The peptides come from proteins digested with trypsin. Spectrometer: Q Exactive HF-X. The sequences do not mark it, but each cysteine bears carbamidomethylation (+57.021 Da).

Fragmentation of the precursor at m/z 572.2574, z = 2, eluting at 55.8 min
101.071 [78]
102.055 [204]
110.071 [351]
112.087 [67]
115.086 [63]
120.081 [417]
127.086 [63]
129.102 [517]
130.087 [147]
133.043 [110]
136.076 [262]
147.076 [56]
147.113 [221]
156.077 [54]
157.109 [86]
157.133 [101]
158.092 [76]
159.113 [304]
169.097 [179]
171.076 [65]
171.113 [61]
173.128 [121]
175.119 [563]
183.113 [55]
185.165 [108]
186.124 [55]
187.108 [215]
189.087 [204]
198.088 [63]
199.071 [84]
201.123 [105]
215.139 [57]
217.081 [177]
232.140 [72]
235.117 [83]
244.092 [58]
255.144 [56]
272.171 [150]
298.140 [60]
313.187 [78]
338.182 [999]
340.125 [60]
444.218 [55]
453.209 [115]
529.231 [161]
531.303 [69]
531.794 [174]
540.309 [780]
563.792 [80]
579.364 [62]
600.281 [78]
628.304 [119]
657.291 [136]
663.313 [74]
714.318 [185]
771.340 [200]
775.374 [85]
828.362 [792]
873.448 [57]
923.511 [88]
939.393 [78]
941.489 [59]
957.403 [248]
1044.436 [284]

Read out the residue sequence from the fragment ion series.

The precursor at m/z 572.2574, charge 2+, has a neutral mass of 1142.500 Da.

Beginning at water plus a proton (19.018), read the y ions from the C-terminus:
y1 175.119: +156.101 = R
y2 338.182: +163.063 = Y
y3 453.209: +115.027 = D
y4 600.281: +147.072 = F
y 714.318: +114.037 = possibly N, or G + G
y 771.340: +57.022 = G
y 828.362: +57.022 = G
y 957.403: +129.041 = E
y 1044.436: +87.033 = S
From the last y ion up to MH+: 99.07 = V

These steps get as far as VSEGG(114.037 Da)FDYR, leaving the gaps open.

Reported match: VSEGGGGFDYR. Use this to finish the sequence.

114.037 = GG (calculated 114.043)
The whole peptide comes to 1142.499 Da, against 1142.500 measured.

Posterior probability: 99%
Fragment assignments:
y2: 338.182
y8: 828.362
y1: 175.119
imm. F: 120.081
a2: 159.113
y10: 1044.436
imm. Y: 136.076
y9: 957.403
b2: 187.108
internal-SE-28: 189.087
imm. E: 102.055
y7: 771.340
y6: 714.318
b2-18: 169.097
internal-SE: 217.081
y3: 453.209
y1-18: 157.109
internal-SE-18: 199.071
y4: 600.281
y9-18: 939.393
y1-17: 158.092
imm. R-17: 112.087
b3-18: 298.140
internal-EGG: 244.092